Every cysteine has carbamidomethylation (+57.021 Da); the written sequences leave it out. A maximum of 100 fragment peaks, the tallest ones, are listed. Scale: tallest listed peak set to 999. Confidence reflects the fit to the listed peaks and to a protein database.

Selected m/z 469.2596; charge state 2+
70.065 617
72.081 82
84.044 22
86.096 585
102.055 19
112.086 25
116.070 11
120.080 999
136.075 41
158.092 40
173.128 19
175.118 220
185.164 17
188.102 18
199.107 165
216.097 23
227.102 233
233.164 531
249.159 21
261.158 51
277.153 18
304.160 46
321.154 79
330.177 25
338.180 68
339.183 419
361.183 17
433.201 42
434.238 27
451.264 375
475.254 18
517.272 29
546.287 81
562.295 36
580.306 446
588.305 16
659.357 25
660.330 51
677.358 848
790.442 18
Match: FLPEIYR (confident, 99%)
Molecular formula: C46H68N10O11; Precursor error: -2.4 ppm; Explained intensity: 93%; Protein match: PHB2 (MEDL_23661, A0A8S3RSP0); Position in protein: 113-119; Organism: Mytilus edulis; Residues the ladder does not order: none
Peak assignments: y1+ 175.12, y2+ 338.18, y3+ 451.26, y4+ 580.31, y5+ 677.36, y5++ 339.18, y6+ 790.44, b2+ 261.16, y1-NH3+ 158.09, y2-NH3+ 321.15, y3-NH3+ 434.24, y4-H2O+ 562.30, y5-NH3+ 660.33, y5-H2O++ 330.18, a2+ 233.16, int. PE-CO 199.11, int. PE 227.10, int. IY-CO 249.16, int. IY 277.15, imm(P) 70.07, imm(E-H2O) 84.04, imm(L/I) 86.10, imm(E) 102.06, imm(R-NH3) 112.09, imm(F) 120.08, imm(Y) 136.08

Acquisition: The sample was obtained from Mytilus edulis. Experimental condition: material: digestive gland mitochondria; extract: phosphoprotein enrichment; treatment: hypoxia-reoxygenation (10 min anoxia, 15 min reoxygenation). Digest: trypsin. Source instrument: Q Exactive.